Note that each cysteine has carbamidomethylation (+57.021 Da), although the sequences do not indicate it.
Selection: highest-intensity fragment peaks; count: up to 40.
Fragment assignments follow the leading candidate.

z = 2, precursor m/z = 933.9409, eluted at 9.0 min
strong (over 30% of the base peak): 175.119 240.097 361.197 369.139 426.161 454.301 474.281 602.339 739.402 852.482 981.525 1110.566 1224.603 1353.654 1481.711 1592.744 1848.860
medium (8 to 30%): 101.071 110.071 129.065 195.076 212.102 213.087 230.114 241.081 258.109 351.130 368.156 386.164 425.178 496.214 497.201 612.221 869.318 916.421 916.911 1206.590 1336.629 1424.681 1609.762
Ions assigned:
mz,ion
175.12,y1
361.20,y2
474.28,y3
602.34,y4
739.40,y5
852.48,y6
981.53,y7
1110.57,y8
1224.60,y9
1353.65,y10
1424.68,y11
1481.71,y12
1609.76,y13
258.11,b2
386.16,b3
1206.59,y9-18
1336.63,y10-17
1592.74,y13-17
240.10,b2-18
241.08,b2-17
368.16,b3-18
369.14,b3-17
425.18,b4-18
426.16,b4-17
496.21,b5-18
497.20,b5-17
869.32,b8-17
101.07,a1
230.11,a2
129.07,internal GA
110.07,immonium H
Top candidate: QEQGAENEELHQLWR - confident
Mods: none
Share of listed intensity explained: 81%
Residues the ladder does not order: Q1-E2

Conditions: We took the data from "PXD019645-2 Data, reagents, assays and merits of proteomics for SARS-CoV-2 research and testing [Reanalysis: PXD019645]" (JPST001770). Proteins were proteolysed with trypsin. Acquisition was done on Orbitrap Fusion Lumos.